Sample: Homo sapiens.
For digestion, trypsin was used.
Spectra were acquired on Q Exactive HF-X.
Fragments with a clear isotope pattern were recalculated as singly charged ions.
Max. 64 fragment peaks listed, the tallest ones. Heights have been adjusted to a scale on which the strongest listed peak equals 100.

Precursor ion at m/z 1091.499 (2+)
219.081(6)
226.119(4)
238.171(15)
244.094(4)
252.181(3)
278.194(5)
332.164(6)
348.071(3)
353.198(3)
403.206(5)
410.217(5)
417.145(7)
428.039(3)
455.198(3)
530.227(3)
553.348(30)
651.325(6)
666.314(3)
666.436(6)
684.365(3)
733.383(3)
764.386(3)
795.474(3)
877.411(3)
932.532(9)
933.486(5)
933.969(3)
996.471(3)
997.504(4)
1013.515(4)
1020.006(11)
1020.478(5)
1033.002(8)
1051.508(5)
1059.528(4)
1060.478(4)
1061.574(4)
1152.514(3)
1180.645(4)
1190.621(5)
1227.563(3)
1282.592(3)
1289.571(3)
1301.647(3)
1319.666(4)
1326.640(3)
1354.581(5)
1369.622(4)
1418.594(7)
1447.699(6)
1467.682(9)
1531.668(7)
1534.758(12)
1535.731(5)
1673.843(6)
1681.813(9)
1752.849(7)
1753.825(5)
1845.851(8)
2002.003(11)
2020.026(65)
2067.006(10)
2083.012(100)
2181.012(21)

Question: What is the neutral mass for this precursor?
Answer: The calculation (m/z − 1.00728) × 2 returns 2180.983 Da.

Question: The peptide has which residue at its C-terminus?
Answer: Arginine, written R.

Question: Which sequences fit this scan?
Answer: M[Oxidation]ALAFSEQEEHELPVLS[Phospho]R, almost certain, 99%

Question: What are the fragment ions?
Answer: 455.20 y3 | 651.33 y5 | 219.08 b2 | 332.16 b3 | 403.21 b4 | 1289.57 b11 | 1418.59 b12 | 1531.67 b13 | 553.35 y5-H3PO4 | 666.44 y6-H3PO4 | 795.47 y7-H3PO4 | 932.53 y8-H3PO4 | 1061.57 y9-H3PO4 | 1190.62 y10-H3PO4 | 1447.70 y12-H3PO4 | 1534.76 y13-H3PO4 | 1681.81 y14-H3PO4 | 1752.85 y15-H3PO4 | 933.49 y16-H3PO4²⁺ | 1467.68 b13-CH4SO

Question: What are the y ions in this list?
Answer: y3 and y5.